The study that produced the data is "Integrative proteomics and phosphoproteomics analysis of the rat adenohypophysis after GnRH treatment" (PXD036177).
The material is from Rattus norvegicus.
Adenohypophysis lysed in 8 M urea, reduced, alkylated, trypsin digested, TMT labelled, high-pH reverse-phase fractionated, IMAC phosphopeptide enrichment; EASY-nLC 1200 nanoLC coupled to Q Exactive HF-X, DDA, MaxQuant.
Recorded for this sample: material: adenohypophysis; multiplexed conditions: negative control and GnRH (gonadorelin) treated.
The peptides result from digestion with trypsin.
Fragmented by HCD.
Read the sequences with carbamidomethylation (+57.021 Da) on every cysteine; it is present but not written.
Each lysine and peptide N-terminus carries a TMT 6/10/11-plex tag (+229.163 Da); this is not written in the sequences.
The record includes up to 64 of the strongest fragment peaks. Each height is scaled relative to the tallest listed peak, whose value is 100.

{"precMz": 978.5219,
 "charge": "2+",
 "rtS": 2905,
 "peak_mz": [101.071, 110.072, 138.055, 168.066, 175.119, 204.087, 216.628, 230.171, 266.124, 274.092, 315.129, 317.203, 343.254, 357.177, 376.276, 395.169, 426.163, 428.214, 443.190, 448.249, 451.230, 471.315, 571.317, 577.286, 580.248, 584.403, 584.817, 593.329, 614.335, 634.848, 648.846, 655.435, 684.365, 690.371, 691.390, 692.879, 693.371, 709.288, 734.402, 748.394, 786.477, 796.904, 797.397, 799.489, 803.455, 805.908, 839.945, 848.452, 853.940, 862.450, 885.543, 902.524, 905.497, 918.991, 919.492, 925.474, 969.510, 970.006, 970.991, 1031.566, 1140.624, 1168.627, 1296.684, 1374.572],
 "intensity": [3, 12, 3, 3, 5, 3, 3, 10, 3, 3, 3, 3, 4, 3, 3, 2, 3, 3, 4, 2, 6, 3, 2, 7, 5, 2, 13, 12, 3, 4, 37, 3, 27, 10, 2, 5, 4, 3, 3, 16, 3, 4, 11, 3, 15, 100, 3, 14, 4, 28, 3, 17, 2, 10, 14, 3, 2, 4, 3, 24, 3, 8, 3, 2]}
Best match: SMELLVEHQAQDILT (0.99)
PTMs: only the fixed ones; Formula: C82[13C]4H143N20[15N]O28S; Calculated mass: 1955.0237 Da; Precursor error: +2.9 ppm; Cleavages seen: 13 of 14; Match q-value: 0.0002
Fragment matches: 101.07: Imm-Q, 110.07: Imm-H, 230.17: intact tag, 266.12: int HQ, 315.13: int AQD, 317.20: b1, 357.18: int QDI, 395.17: int EHQ, 428.21: int AQDI, 443.19: int QAQD, 577.29: b3, 584.82: b8^2, 648.85: b9^2, 684.37: b10^2, 690.37: b4, 748.39: b11^2, 796.90: b12-H2O^2, 797.40: b12-NH3^2, 803.46: b5, 805.91: b12^2, 853.94: b13-NH3^2, 862.45: b13^2, 902.52: b6, 918.99: b14^2, 919.49: b14^2 isotope, 925.47: y8, 969.51: prec-H2O^2, 970.01: prec-NH3^2, 1031.57: b7, 1140.62: a8, 1168.63: b8, 1296.68: b9
Another precursor seems to contribute: LQLAMVCYSPDFER (2+), giving 175.12: y1, 451.23: y3, 471.32: b2, 655.44: b4, 786.48: b5, 885.54: b6